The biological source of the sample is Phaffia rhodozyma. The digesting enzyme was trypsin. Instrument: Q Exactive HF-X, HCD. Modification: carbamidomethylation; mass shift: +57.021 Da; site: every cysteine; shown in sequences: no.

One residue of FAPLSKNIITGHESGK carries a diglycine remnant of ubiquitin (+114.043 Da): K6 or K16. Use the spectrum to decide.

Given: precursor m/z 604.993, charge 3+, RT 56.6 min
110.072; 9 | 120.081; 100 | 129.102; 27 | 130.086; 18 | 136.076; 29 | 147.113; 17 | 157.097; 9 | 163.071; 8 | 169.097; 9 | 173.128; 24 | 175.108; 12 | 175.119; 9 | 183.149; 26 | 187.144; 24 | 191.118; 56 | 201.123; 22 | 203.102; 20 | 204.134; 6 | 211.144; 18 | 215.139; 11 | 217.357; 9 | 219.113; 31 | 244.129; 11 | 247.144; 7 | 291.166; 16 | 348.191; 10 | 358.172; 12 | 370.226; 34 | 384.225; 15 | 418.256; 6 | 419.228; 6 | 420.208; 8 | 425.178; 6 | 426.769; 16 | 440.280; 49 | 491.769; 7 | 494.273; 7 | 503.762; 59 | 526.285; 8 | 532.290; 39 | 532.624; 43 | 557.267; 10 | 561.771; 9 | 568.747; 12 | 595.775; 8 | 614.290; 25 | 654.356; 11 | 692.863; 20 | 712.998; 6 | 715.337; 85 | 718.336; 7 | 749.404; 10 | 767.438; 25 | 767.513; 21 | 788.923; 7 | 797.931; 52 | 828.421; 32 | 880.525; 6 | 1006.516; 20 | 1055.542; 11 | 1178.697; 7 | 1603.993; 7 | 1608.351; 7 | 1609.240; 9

The site that agrees with y6 at 614.290, y7 at 715.337 and y8 at 828.421 is K6 and not K16. The position is K6, as in FAPLSK(gg)NIITGHESGK.

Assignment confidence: 99%
Fragment matches: 110.072 [immonium H], 120.081 [immonium F], 129.102 [y1-H2O], 130.086 [y1-NH3], 147.113 [y1], 169.097 [AP internal], 173.128 [LS-CO internal], 183.149 [PL-CO internal], 187.144 [IT-CO internal], 191.118 [a2], 201.123 [LS internal], 204.134 [y2], 211.144 [PL internal], 215.139 [IT internal], 219.113 [b2], 291.166 [y3], 358.172 [y7^2], 420.208 [y4], 425.178 [TGHE internal], 532.290 [y14^3], 532.624 [y14^3+i], 557.267 [y5], 614.290 [y6], 654.356 [PLSK(gg)N internal], 692.863 [y12^2], 715.337 [y7], 749.404 [y13^2], 767.438 [PLSK(gg)NI internal], 788.923 [y14-H2O^2], 797.931 [y14^2], 828.421 [y8], 1055.542 [y10]